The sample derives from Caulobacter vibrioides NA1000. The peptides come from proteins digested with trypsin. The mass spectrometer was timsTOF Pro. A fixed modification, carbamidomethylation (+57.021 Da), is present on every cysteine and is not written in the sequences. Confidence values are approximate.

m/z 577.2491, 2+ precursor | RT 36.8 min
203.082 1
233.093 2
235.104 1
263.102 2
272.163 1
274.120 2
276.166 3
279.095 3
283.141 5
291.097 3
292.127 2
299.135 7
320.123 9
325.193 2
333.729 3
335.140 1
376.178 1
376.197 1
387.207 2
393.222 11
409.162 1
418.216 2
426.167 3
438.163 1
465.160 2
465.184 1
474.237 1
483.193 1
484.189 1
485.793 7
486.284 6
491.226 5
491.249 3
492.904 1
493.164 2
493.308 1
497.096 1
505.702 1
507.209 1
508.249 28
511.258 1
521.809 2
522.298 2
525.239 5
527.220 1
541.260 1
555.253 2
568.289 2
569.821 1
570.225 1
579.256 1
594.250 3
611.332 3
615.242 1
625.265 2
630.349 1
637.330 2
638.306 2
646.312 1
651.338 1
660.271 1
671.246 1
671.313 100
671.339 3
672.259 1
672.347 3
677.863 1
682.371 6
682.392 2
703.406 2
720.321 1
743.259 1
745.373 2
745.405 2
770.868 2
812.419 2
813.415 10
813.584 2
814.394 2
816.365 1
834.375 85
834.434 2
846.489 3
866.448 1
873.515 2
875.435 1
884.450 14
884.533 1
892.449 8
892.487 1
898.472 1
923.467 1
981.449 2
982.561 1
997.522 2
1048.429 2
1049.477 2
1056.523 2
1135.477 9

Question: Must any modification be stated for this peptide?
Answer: No, none to report.

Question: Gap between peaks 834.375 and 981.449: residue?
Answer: It works out to 147.074, which fits phenylalanine (F) (residue mass 147.068).

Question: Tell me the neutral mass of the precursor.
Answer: It comes to 1152.484 Da, via (m/z − 1.00728) × 2.

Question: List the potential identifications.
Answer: DGFYYDFAR
Chance of being right: 99%

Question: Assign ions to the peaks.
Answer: 263.102 internal DF, 279.095 internal YD, 292.127 a3, 320.123 b3, 376.197 y3-NH3, 393.222 y3, 426.167 internal YDF, 491.226 y7++, 508.249 y4, 671.313 y5, 743.259 b6-H2O, 816.365 y6-H2O, 834.375 y6, 981.449 y7

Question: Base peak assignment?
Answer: m/z 671.313 = y5; the last 5 residues (YDFAR), charge 1+.